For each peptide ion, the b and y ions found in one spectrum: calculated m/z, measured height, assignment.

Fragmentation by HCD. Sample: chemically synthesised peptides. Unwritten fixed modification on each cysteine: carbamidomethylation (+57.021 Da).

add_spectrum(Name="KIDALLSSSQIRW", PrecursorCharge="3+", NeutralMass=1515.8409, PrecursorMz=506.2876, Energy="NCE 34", mass_to_charge=[205.097, 237.645, 242.186, 271.171, 301.674, 327.713, 345.190, 357.213, 361.198, 388.706, 428.250, 432.222, 458.261, 474.282, 522.290, 541.334, 602.341, 654.419, 656.883, 689.373, 741.451, 776.405, 863.437, 915.515, 976.521, 1043.573], h=[7.26, 0.42, 3.96, 0.70, 2.52, 2.91, 3.98, 8.36, 26.66, 1.16, 22.67, 0.36, 0.35, 49.46, 0.27, 100.00, 39.01, 28.56, 1.68, 48.41, 4.74, 38.48, 42.80, 0.50, 2.42, 0.81], ion=["y_1", "y_3²⁺", "b_2", "b_5²⁺", "y_4²⁺", "b_6²⁺", "y_5²⁺", "b_3", "y_2", "y_6²⁺", "b_4", "y_7²⁺", "b_9²⁺", "y_3", "b_10²⁺", "b_5", "y_4", "b_6", "b_12²⁺", "y_5", "b_7", "y_6", "y_7", "b_9", "y_8", "b_10"])

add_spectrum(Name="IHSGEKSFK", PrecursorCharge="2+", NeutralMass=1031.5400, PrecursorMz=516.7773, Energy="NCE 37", mass_to_charge=[147.113, 251.150, 294.181, 381.213, 460.235, 695.372, 782.404], h=[100.00, 70.07, 10.50, 14.60, 49.66, 9.41, 59.81], ion=["y_1", "b_2", "y_2", "y_3", "y_8²⁺", "y_6", "y_7"])

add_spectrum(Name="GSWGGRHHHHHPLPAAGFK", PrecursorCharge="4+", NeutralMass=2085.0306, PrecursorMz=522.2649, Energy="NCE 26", mass_to_charge=[145.061, 147.113, 295.668, 331.140, 351.203, 400.737, 422.240, 429.531, 438.205, 450.239, 461.882, 469.266, 493.277, 499.577, 506.734, 537.796, 566.966, 575.264, 579.286, 585.973, 590.330, 598.293, 601.284, 606.325, 643.793, 648.000, 692.319, 738.343, 748.861, 800.466, 896.936], h=[4.69, 7.12, 43.80, 1.22, 1.54, 18.20, 4.17, 8.06, 4.02, 1.76, 15.64, 12.66, 9.74, 50.73, 3.76, 3.57, 2.15, 13.83, 1.75, 31.81, 100.00, 4.27, 1.80, 1.69, 65.33, 37.57, 1.48, 4.41, 29.93, 10.72, 6.14], ion=["b_2", "y_1", "y_6²⁺", "b_3", "y_3", "y_8²⁺", "y_4", "b_11³⁺", "b_8²⁺", "y_12³⁺", "b_12³⁺", "y_9²⁺", "y_5", "b_13³⁺", "b_9²⁺", "y_10²⁺", "y_15³⁺", "b_10²⁺", "b_16³⁺", "y_16³⁺", "y_6", "b_17³⁺", "b_6", "y_11²⁺", "b_11²⁺", "y_17³⁺", "b_12²⁺", "b_7", "b_13²⁺", "y_8", "b_17²⁺"])

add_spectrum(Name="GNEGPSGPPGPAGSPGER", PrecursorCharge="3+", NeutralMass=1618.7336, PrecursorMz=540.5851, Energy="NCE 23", mass_to_charge=[172.072, 175.119, 301.114, 358.136, 385.693, 511.257, 539.767, 599.242, 602.289, 631.810, 660.321, 673.326, 724.842, 827.401, 850.369, 924.453], h=[59.52, 61.82, 21.73, 21.92, 25.73, 58.11, 31.05, 12.30, 13.11, 100.00, 99.80, 10.17, 17.04, 14.21, 25.71, 14.44], ion=["b_2", "y_1", "b_3", "b_4", "y_8²⁺", "y_11²⁺", "y_12²⁺", "b_7", "y_6", "y_14²⁺", "y_15²⁺", "y_7", "y_16²⁺", "y_9", "b_10", "y_10"])

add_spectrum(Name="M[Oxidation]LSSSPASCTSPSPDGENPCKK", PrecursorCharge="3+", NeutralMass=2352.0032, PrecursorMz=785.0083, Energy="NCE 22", mass_to_charge=[147.113, 261.127, 348.159, 416.703, 435.191, 474.216, 522.223, 522.743, 532.291, 614.785, 646.334, 658.301, 690.313, 708.825, 788.840, 832.356, 867.875, 916.401, 959.917, 1003.433, 1044.478, 1046.949, 1103.491, 1125.455, 1228.563, 1309.540, 1521.620], h=[1.02, 58.64, 15.37, 4.07, 3.58, 1.47, 8.22, 6.74, 2.46, 11.94, 0.79, 4.14, 0.74, 2.57, 4.71, 7.29, 2.12, 53.12, 20.51, 42.53, 3.03, 100.00, 6.49, 2.17, 5.70, 1.43, 0.77], ion=["y_1", "b_2", "b_3", "y_7²⁺", "b_4", "y_8²⁺", "b_5", "y_9²⁺", "y_4", "y_11²⁺", "y_5", "y_12²⁺", "b_7", "y_13²⁺", "y_14²⁺", "y_15²⁺", "y_16²⁺", "y_17²⁺", "y_18²⁺", "y_19²⁺", "y_9", "y_20²⁺", "y_21²⁺", "b_11", "y_11", "b_13", "b_15"])